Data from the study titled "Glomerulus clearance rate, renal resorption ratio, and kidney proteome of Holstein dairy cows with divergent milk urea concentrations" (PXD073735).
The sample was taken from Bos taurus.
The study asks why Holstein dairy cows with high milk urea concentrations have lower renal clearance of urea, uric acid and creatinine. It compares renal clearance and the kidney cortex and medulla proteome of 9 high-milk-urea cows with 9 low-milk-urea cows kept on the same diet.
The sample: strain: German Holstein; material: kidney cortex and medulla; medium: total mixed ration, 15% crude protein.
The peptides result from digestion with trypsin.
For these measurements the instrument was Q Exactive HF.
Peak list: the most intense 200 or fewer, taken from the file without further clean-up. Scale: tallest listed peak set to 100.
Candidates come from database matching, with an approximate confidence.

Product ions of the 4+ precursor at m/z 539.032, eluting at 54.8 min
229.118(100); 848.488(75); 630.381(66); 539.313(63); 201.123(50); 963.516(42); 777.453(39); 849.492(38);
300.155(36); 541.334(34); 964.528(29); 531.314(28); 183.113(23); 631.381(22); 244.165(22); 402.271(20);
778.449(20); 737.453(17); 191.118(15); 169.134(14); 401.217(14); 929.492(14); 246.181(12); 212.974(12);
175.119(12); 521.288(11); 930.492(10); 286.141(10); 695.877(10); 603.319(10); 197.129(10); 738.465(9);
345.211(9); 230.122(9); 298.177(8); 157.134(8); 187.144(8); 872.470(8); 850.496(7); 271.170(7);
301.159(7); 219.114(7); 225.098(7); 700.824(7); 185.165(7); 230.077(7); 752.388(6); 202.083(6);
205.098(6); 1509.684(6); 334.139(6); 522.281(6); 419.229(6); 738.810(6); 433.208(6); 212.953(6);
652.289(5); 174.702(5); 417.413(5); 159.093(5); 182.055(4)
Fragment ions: 244.165 y2; 345.211 y3; 541.334 y5; 271.170 y5++; 737.453 y7; 230.077 b2; 652.289 b11++; 202.083 a2
Proposed sequence: NDLM[Oxidation]EYAKQHGIPVPVTPK
Posterior probability: 0.90
Next best: none close
Modifications: oxidation on M4; Elemental formula: C96H153N25O29S; Calculated monoisotopic mass: 2152.0987 Da; Intensity explained: 10%; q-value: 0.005; Organism: Bos taurus; Neutral mass: 2152.099 Da; Order not shown by the fragments: N1-D2, L3-G11, P13-V14, P15-V16, P18-K19